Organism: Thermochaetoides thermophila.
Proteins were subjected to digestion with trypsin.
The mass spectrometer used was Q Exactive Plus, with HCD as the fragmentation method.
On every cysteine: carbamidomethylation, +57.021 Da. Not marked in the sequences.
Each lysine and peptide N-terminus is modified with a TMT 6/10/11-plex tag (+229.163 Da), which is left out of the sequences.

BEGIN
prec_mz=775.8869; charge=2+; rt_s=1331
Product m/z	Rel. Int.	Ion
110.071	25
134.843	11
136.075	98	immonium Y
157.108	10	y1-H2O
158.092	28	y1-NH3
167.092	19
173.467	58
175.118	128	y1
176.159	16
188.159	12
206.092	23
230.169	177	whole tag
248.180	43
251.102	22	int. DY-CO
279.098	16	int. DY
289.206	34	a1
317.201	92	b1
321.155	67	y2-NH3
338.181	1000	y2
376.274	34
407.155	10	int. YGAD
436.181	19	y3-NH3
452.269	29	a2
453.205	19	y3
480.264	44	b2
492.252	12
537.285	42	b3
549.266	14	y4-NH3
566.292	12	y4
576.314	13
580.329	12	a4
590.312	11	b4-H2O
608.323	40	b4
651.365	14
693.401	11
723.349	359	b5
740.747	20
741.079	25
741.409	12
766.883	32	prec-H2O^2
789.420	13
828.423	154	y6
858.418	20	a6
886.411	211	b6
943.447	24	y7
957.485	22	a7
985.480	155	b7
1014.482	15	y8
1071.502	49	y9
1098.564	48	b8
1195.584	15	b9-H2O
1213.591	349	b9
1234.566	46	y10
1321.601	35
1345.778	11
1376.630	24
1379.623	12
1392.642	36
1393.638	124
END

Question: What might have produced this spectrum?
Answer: SYGADYVIDYR (99%)

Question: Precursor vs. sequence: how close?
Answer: The m/z calculates to 775.8881, so the error is -1.5 ppm.

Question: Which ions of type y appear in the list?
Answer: y1, y2, y3, y4, y6, y7, y8, y9 and y10.